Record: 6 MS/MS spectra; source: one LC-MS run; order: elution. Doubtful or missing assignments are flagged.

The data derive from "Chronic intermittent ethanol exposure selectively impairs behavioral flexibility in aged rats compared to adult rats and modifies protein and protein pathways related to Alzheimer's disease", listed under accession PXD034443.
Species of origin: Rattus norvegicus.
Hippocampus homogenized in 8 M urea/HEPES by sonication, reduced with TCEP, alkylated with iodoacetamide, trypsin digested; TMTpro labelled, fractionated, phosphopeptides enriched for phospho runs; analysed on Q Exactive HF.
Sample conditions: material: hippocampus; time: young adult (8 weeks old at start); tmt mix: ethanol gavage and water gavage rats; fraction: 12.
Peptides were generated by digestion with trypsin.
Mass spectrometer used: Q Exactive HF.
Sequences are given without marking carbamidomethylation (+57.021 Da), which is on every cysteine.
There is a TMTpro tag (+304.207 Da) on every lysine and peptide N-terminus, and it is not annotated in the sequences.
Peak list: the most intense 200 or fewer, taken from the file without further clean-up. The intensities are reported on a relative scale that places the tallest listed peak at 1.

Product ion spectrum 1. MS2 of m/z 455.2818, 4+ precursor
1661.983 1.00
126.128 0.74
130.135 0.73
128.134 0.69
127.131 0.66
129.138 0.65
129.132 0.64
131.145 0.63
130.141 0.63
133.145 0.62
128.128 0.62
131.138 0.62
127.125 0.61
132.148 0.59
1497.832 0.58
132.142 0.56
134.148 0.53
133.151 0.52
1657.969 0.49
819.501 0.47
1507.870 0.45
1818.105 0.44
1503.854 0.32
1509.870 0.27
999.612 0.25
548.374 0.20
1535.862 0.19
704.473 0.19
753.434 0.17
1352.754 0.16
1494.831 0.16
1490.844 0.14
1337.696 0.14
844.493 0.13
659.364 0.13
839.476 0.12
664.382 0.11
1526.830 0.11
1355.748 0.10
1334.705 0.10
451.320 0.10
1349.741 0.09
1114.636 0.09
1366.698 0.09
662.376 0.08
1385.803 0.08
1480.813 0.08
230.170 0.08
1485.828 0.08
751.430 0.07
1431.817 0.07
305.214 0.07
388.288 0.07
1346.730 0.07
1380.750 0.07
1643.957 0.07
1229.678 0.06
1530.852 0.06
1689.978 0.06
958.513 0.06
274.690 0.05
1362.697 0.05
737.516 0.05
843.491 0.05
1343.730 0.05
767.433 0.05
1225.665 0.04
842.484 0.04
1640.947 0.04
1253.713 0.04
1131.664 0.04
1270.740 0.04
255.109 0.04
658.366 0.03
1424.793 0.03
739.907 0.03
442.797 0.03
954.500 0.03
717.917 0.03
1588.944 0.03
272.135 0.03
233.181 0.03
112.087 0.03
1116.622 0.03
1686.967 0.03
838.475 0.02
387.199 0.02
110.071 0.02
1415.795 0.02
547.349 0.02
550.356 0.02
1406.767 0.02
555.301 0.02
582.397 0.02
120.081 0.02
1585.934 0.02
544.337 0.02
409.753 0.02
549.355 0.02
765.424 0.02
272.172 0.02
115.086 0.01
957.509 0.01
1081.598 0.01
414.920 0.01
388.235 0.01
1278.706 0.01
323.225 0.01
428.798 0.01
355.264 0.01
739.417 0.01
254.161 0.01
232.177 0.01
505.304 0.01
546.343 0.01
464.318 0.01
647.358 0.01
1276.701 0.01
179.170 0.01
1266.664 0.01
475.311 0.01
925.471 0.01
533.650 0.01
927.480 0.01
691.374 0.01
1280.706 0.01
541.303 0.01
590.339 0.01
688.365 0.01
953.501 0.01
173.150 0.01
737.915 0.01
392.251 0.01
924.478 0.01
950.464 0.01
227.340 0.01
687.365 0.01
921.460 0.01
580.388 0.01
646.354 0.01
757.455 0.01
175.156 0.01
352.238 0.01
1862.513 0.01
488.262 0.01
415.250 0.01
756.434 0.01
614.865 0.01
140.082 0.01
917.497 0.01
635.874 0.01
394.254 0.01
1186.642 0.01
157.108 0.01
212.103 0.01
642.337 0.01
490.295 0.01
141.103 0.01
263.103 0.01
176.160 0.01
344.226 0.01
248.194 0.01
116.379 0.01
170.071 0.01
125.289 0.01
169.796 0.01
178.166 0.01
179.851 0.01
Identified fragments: 112.087: imm. R-17, 120.081: imm. F, 126.128: tag reporter, 127.125: tag reporter, 127.131: tag reporter, 128.128: tag reporter, 128.134: tag reporter, 129.132: tag reporter, 129.138: tag reporter, 130.135: tag reporter, 130.141: tag reporter, 131.138: tag reporter, 131.145: tag reporter, 132.142: tag reporter, 132.148: tag reporter, 133.145: tag reporter, 133.151: tag reporter, 134.148: tag reporter, 274.690: y(2)^2, 305.214: cleaved tag, 344.226: y(3)-17^2, 442.797: b(2)^2, 451.320: y(1), 541.303: y(6)^2, 548.374: y(2), 635.874: b(5)^2, 704.473: y(3), 737.516: b(1), 819.501: y(4), 917.497: y(5)-17, 999.612: b(3), 1081.598: y(6), 1114.636: b(4), 1253.713: b(5)-17, 1270.740: b(5), 1818.105: parent
Top hit: KFDDRPK [very strong]
Calculated monoisotopic mass: 1817.0981 Da
Measured neutral mass: 1817.098 Da

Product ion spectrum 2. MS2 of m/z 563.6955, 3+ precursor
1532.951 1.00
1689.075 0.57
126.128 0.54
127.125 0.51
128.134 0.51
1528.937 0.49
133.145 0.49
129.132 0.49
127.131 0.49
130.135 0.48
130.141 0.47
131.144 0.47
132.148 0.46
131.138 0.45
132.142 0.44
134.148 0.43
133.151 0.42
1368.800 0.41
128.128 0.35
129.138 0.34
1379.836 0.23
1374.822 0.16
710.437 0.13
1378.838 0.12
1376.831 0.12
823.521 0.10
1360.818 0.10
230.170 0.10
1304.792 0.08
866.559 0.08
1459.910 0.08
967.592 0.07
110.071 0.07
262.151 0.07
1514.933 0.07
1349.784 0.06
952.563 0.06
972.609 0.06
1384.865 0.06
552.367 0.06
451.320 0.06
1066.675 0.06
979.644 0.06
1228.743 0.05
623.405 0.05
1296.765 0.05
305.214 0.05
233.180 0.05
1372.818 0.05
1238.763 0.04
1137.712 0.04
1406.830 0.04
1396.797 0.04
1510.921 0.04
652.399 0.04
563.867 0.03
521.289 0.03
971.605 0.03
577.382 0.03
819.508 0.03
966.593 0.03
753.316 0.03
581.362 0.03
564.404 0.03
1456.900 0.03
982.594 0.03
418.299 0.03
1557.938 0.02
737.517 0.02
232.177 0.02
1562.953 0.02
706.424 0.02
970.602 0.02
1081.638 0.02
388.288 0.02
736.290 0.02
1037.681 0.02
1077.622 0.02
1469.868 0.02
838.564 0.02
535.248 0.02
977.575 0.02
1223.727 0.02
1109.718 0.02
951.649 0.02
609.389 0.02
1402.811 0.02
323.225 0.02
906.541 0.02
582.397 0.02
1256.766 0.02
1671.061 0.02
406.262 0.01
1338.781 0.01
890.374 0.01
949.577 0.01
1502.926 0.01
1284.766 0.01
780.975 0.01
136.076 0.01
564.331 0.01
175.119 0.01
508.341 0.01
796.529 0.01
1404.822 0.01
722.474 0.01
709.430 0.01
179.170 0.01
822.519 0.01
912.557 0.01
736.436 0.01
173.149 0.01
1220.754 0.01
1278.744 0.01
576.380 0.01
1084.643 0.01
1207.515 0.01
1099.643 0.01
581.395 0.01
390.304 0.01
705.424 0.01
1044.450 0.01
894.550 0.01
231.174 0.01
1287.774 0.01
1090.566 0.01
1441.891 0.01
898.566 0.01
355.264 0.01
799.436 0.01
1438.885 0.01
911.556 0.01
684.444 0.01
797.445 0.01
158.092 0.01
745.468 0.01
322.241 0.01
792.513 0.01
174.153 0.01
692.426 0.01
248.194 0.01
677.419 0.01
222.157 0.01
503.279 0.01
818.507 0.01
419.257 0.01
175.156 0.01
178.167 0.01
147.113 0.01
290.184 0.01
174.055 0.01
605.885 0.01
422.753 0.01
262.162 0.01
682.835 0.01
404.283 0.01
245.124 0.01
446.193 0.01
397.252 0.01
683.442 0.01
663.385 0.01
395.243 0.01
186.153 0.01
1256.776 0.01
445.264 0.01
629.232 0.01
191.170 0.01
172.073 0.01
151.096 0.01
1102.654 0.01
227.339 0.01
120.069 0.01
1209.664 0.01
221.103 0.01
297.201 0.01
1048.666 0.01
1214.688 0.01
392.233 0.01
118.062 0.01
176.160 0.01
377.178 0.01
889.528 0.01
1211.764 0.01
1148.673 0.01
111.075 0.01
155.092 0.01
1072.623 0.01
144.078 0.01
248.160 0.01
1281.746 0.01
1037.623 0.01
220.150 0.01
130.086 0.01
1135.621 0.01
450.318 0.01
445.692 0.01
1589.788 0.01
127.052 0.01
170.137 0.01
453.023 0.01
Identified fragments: 126.128: tag reporter, 127.125: tag reporter, 127.131: tag reporter, 128.128: tag reporter, 128.134: tag reporter, 129.132: tag reporter, 129.138: tag reporter, 130.135: tag reporter, 130.141: tag reporter, 131.138: tag reporter, 131.144: tag reporter, 132.142: tag reporter, 132.148: tag reporter, 133.145: tag reporter, 133.151: tag reporter, 134.148: tag reporter, 305.214: cleaved tag, 451.320: y(1), 552.367: y(2), 623.405: y(3), 692.426: y(4)-18, 710.437: y(4), 737.517: b(1), 823.521: y(5), 838.564: a(2), 866.559: b(2), 951.649: a(3), 952.563: y(6), 979.644: b(3), 1048.666: b(4)-18, 1066.675: b(4), 1109.718: a(5), 1137.712: b(5), 1220.754: b(6)-18, 1238.763: b(6), 1689.075: parent
Top hit: KELSATK [strong]
Calculated monoisotopic mass: 1688.0654 Da
Measured neutral mass: 1688.065 Da

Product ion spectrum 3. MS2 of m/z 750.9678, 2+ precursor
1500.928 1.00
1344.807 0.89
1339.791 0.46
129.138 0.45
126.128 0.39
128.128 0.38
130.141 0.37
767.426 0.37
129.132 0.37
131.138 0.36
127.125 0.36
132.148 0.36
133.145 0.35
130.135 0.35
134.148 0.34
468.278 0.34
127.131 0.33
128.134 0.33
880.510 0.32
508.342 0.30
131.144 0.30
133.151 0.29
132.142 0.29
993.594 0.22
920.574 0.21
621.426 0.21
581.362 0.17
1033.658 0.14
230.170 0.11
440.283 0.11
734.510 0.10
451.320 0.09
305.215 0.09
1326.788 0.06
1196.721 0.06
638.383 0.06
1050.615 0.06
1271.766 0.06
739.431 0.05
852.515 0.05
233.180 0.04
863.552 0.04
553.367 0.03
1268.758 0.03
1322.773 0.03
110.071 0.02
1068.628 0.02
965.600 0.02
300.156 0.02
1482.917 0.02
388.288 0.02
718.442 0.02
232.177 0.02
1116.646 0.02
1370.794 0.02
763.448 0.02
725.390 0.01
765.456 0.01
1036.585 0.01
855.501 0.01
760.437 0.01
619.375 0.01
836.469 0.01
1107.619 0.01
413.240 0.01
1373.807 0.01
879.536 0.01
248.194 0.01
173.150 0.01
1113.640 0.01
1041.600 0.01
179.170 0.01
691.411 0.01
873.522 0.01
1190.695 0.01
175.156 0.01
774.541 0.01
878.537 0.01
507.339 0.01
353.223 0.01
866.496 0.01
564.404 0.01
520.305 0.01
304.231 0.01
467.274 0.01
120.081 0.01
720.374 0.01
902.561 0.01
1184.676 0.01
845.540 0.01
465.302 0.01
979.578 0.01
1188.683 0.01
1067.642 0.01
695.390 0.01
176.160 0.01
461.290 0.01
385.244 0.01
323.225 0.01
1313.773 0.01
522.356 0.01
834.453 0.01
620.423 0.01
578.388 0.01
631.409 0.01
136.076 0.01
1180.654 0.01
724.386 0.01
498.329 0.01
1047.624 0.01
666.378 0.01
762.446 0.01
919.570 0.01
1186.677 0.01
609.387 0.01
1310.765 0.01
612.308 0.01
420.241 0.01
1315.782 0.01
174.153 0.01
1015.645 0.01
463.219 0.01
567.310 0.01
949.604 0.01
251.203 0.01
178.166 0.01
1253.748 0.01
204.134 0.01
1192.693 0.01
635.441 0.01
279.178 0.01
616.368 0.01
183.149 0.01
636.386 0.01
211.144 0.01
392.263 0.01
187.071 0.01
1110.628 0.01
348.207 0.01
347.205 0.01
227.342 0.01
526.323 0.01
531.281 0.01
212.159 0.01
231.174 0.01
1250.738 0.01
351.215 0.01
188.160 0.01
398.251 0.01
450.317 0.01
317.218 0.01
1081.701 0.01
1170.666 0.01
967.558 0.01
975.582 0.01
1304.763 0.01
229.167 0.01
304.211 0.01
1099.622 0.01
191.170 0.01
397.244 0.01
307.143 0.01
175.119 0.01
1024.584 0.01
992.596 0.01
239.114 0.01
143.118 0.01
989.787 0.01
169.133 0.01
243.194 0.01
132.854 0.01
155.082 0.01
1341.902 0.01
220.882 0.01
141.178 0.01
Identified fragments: 120.081: imm. F, 126.128: tag reporter, 127.125: tag reporter, 127.131: tag reporter, 128.128: tag reporter, 128.134: tag reporter, 129.132: tag reporter, 129.138: tag reporter, 130.135: tag reporter, 130.141: tag reporter, 131.138: tag reporter, 131.144: tag reporter, 132.142: tag reporter, 132.148: tag reporter, 133.145: tag reporter, 133.151: tag reporter, 134.148: tag reporter, 305.215: cleaved tag, 420.241: b(1), 451.320: y(1), 522.356: y(2), 567.310: b(2), 621.426: y(3), 638.383: a(3), 666.378: b(3), 734.510: y(4), 739.431: a(4), 767.426: b(4), 852.515: a(5), 880.510: b(5), 979.578: b(6), 1050.615: b(7), 1081.701: y(7), 1500.928: parent
Top hit: DFVTIVAK [very weak]; or DFVTVIAK [very weak]
The peaks leave doubt about the order of one residue pair.
Measured neutral mass: 1499.921 Da

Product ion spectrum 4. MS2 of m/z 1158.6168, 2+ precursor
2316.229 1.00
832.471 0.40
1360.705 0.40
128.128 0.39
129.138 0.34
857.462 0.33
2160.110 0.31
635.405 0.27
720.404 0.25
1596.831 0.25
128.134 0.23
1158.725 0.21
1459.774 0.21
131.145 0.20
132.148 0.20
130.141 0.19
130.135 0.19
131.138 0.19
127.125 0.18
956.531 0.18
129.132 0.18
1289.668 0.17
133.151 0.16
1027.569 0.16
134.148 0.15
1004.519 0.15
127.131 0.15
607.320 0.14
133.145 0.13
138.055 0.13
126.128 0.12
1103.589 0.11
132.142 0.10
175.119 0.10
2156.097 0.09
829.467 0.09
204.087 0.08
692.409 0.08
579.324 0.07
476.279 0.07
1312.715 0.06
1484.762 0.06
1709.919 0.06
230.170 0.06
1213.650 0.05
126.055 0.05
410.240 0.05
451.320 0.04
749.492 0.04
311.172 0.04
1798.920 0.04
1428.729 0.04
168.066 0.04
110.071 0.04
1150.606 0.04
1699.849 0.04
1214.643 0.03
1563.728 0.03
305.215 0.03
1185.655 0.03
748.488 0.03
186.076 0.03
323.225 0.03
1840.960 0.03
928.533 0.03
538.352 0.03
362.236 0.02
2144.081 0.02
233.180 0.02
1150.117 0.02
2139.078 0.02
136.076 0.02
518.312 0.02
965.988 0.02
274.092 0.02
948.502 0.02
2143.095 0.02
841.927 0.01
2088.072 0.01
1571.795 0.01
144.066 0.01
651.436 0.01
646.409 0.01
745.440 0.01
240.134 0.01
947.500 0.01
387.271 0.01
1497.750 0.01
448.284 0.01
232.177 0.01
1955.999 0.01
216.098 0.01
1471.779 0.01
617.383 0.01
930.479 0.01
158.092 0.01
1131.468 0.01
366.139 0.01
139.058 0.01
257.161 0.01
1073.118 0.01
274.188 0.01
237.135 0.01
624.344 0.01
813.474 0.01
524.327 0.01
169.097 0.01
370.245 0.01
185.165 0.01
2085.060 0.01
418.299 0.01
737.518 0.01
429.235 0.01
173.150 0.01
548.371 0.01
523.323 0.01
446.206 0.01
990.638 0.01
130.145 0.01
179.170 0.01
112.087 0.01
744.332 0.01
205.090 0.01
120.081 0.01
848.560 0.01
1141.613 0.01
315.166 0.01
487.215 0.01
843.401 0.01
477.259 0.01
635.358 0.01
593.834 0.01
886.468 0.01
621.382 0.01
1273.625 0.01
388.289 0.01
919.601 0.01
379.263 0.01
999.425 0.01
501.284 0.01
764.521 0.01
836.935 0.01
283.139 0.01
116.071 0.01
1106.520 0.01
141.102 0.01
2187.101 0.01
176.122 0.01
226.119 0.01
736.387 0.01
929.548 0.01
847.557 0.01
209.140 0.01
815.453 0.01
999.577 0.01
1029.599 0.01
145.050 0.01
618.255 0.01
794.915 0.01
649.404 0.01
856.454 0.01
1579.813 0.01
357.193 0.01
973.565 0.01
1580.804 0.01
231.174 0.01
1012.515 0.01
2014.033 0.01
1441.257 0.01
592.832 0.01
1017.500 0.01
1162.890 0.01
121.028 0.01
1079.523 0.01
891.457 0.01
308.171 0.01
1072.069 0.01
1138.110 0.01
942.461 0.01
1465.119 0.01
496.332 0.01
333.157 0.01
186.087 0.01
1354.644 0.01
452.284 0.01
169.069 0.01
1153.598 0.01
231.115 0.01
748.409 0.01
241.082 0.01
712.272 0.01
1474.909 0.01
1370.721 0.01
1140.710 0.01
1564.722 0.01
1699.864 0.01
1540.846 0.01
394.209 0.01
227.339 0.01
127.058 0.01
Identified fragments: 110.071: imm. H, 112.087: imm. R-17, 126.128: tag reporter, 127.125: tag reporter, 127.131: tag reporter, 128.128: tag reporter, 128.134: tag reporter, 129.132: tag reporter, 129.138: tag reporter, 130.135: tag reporter, 130.141: tag reporter, 130.145: tag reporter, 131.138: tag reporter, 131.145: tag reporter, 132.142: tag reporter, 132.148: tag reporter, 133.145: tag reporter, 133.151: tag reporter, 134.148: tag reporter, 158.092: y(1)-17, 175.119: y(1), 176.122: y(1) M+1, 209.140: int(HV-28), 216.098: int(SQ), 231.115: int(VM), 237.135: int(HV), 257.161: y(2)-17, 274.188: y(2), 305.215: cleaved tag, 308.171: int(HVA), 315.166: int(SQV), 357.193: int(VAW), 362.236: b(1), 370.245: y(3)-17, 387.271: y(3), 446.206: int(SQVM), 448.284: a(2), 476.279: b(2), 501.284: y(4)-17, 518.312: y(4), 579.324: a(3), 607.320: b(3), 617.383: y(5), 692.409: a(4), 720.404: b(4), 745.440: y(6), 829.467: a(5), 832.471: y(7), 857.462: b(5), 891.457: b(14)-17^2, 928.533: a(6), 930.479: y(8)-17, 947.500: y(8), 956.531: b(6), 999.577: a(7), 1004.519: y(9), 1027.569: b(7), 1103.589: y(10), 1185.655: a(8), 1213.650: b(8), 1214.643: b(8) M+1, 1289.668: y(11), 1312.715: b(9), 1360.705: y(12), 1459.774: y(13), 1484.762: b(11), 1571.795: b(12), 1579.813: y(14)-17, 1580.804: y(14)-17 M+1, 1596.831: y(14), 1699.849: b(13), 1709.919: y(15), 1798.920: b(14), 1840.960: y(16), 2316.229: parent
Top hit: GNMLHVAWVGDSQVMLVR [very strong]
Calculated monoisotopic mass: 2315.2203 Da
Measured neutral mass: 2315.219 Da

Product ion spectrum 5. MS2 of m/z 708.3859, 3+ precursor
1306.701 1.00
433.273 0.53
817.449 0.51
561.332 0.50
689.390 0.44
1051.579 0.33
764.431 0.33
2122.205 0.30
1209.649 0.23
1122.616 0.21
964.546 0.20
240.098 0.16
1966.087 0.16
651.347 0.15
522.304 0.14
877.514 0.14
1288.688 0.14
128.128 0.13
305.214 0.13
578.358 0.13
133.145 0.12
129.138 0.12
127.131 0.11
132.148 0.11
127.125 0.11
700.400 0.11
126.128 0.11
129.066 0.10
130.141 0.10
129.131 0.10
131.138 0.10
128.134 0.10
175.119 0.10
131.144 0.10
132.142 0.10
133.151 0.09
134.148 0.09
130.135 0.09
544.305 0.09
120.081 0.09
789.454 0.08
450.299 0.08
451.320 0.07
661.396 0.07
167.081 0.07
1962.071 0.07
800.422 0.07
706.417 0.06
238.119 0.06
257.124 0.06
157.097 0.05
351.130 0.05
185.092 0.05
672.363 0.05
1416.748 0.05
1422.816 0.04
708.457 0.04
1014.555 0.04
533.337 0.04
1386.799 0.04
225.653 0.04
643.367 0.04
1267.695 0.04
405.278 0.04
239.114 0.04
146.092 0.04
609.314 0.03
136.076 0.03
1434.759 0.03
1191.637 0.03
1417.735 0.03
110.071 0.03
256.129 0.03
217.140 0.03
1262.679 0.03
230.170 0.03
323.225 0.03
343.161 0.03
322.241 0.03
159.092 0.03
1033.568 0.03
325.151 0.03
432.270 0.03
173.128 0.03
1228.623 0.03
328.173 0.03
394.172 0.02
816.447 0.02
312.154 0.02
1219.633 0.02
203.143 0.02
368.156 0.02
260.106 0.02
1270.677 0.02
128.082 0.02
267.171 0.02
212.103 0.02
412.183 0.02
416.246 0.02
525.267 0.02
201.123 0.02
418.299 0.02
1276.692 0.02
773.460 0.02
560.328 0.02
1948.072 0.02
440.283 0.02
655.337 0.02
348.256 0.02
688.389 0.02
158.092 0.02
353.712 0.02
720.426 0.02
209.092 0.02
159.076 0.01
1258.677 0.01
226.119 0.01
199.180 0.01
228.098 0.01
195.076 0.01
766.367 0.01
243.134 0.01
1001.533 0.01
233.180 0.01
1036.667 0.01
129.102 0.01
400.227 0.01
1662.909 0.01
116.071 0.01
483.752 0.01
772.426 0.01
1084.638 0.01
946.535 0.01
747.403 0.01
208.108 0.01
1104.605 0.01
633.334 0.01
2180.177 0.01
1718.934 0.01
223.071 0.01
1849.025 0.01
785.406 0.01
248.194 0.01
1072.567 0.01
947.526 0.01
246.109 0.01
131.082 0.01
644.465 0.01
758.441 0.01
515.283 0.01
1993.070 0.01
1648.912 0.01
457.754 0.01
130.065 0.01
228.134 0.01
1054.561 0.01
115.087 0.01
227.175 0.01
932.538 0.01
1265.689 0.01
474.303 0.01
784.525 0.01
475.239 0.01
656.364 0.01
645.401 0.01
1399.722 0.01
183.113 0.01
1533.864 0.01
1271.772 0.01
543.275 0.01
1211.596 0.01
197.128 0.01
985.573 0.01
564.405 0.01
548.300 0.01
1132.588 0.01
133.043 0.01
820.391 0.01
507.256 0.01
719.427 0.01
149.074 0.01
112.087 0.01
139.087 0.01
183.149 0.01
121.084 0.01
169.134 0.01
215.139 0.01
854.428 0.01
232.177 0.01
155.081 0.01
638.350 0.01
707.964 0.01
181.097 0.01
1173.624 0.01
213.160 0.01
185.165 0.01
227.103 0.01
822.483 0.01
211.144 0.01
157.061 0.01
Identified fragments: 112.087: imm. R-17, 120.081: imm. F, 121.084: imm. F M+1, 126.128: tag reporter, 127.125: tag reporter, 127.131: tag reporter, 128.128: tag reporter, 128.134: tag reporter, 129.131: tag reporter, 129.138: tag reporter, 130.135: tag reporter, 130.141: tag reporter, 131.082: int(SA-28), 131.138: tag reporter, 131.144: tag reporter, 132.142: tag reporter, 132.148: tag reporter, 133.145: tag reporter, 133.151: tag reporter, 134.148: tag reporter, 157.097: int(PS-28), 158.092: y(1)-17, 159.076: int(SA), 167.081: int(PS-18), 173.128: int(SI-28), 175.119: y(1), 183.113: int(SI-18), 185.092: int(PS), 199.180: int(IL-28), 201.123: int(SI), 215.139: int(LE-28), 226.119: int(QP), 227.175: int(IL), 228.098: int(SAS-18), 238.119: int(PSA-18), 243.134: int(LE), 246.109: int(SAS), 256.129: int(PSA), 257.124: int(QQ), 305.214: cleaved tag, 343.161: int(PSAS), 405.278: a(1), 433.273: b(1), 522.304: y(4), 533.337: a(2), 543.275: int(PSASSI), 544.305: b(2)-17, 561.332: b(2), 633.334: y(5)-18, 651.347: y(5), 661.396: a(3), 672.363: b(3)-17, 689.390: b(3), 747.403: y(6)-17, 764.431: y(6), 789.454: a(4), 800.422: b(4)-17, 817.449: b(4), 877.514: y(7), 946.535: y(8)-18, 947.526: y(8)-17, 964.546: y(8), 1001.533: b(6), 1033.568: y(9)-18, 1051.579: y(9), 1054.561: b(7)-18, 1072.567: b(7), 1104.605: y(10)-18, 1122.616: y(10), 1191.637: y(11)-18, 1209.649: y(11), 1228.623: b(9)-18, 1288.688: y(12)-18, 1306.701: y(12), 1416.748: y(13)-18, 1434.759: y(13)
Top hit: QQQQPSASSILESLFR [very strong]
Calculated monoisotopic mass: 2122.1343 Da
Measured neutral mass: 2122.136 Da

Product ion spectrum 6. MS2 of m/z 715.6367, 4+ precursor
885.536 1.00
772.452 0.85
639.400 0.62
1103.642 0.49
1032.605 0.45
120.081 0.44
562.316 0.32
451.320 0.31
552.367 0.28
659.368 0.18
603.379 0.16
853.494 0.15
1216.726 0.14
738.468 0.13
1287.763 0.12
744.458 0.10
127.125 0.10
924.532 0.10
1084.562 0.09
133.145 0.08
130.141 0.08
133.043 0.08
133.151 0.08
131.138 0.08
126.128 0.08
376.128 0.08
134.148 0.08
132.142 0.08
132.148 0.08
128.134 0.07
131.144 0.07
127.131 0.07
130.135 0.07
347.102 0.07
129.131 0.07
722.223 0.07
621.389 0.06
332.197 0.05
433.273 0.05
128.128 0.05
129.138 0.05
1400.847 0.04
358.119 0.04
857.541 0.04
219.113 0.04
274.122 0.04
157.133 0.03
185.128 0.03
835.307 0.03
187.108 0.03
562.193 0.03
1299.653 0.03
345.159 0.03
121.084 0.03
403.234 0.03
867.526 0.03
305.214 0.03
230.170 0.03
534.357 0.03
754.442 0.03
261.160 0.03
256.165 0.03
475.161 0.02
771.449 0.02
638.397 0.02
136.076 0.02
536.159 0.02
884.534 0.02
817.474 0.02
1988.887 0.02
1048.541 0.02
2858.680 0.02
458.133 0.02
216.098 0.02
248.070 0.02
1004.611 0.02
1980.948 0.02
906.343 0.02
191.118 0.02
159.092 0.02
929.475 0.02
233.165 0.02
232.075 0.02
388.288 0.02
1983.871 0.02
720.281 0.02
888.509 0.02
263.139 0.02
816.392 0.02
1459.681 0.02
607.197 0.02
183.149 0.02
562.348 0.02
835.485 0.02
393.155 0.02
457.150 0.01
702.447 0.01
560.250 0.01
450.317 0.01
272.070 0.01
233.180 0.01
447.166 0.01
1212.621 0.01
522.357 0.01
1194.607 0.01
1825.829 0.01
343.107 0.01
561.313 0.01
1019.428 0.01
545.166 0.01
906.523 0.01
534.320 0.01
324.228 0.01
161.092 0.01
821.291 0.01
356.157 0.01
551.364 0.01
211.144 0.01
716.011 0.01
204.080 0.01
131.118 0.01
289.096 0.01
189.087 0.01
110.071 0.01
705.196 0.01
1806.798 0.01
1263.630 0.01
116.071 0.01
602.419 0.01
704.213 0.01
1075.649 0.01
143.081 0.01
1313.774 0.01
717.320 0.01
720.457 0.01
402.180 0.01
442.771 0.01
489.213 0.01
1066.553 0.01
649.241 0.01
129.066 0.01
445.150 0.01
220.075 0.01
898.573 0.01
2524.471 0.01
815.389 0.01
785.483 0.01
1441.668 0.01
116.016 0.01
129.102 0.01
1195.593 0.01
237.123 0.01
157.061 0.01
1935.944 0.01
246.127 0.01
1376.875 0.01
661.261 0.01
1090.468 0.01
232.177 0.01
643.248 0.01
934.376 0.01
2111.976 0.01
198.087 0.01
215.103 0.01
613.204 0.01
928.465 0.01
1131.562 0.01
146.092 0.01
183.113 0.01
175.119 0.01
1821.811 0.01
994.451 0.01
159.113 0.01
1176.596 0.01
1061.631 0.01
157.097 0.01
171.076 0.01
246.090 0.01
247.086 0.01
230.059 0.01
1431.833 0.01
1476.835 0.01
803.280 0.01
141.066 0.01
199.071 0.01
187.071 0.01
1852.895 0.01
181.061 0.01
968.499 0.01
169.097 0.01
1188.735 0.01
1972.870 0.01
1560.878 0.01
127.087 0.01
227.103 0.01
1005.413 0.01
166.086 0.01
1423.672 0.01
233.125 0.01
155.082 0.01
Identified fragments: 120.081: imm. F, 121.084: imm. F M+1, 126.128: tag reporter, 127.125: tag reporter, 127.131: tag reporter, 128.128: tag reporter, 128.134: tag reporter, 129.131: tag reporter, 129.138: tag reporter, 130.135: tag reporter, 130.141: tag reporter, 131.138: tag reporter, 131.144: tag reporter, 132.142: tag reporter, 132.148: tag reporter, 133.043: imm. C(cam), 133.145: tag reporter, 133.151: tag reporter, 134.148: tag reporter, 157.133: int(AL-28), 159.113: int(VS-28), 161.092: int(ST-28), 169.097: int(VS-18), 171.076: int(ST-18), 183.149: int(PL-28), 185.128: int(AL), 187.071: int(AD), 187.108: int(VS), 189.087: int(ST), 191.118: int(FA-28), 198.087: int(SQ-18), 204.080: int(CA-28), 211.144: int(PL), 215.103: int(DV), 216.098: int(SQ), 219.113: int(FA), 220.075: int(CS-28), 227.103: int(EP), 230.059: int(CS-18), 232.075: int(CA), 233.165: int(LF-28), 246.127: int(IC-28), 248.070: int(CS), 256.165: int(ALA), 261.160: int(LF), 274.122: int(IC), 289.096: int(QC), 305.214: cleaved tag, 324.228: int(PLL), 332.197: int(LFA), 345.159: int(AIC), 347.102: int(CAD), 358.119: int(CSQ-18), 376.128: int(CSQ), 403.234: int(FALA), 433.273: b(1), 447.166: int(SQCA), 451.320: y(1), 475.161: int(QCAD), 489.213: int(ICSQ), 534.320: a(2), 534.357: y(2)-18, 536.159: int(CSQC), 552.367: y(2), 562.316: b(2), 621.389: y(3)-18, 639.400: y(3), 659.368: b(3), 720.457: y(4)-18, 738.468: y(4), 744.458: a(4), 754.442: b(4)-18, 772.452: b(4), 835.485: y(5)-18, 853.494: y(5), 857.541: a(5), 867.526: b(5)-18, 885.536: b(5), 906.523: y(6)-18, 924.532: y(6), 1004.611: a(6), 1032.605: b(6), 1066.553: y(7)-18, 1075.649: a(7), 1084.562: y(7), 1103.642: b(7), 1188.735: a(8), 1194.607: y(8)-18, 1195.593: y(8)-17, 1212.621: y(8), 1216.726: b(8), 1287.763: b(9), 1299.653: y(9), 1400.847: b(10), 1441.668: y(10)-18, 1459.681: y(10), 1560.878: b(11)
Top hit: QEPLLFALAICSQCADVSTK [very strong]
Calculated monoisotopic mass: 2858.5167 Da
Measured neutral mass: 2858.518 Da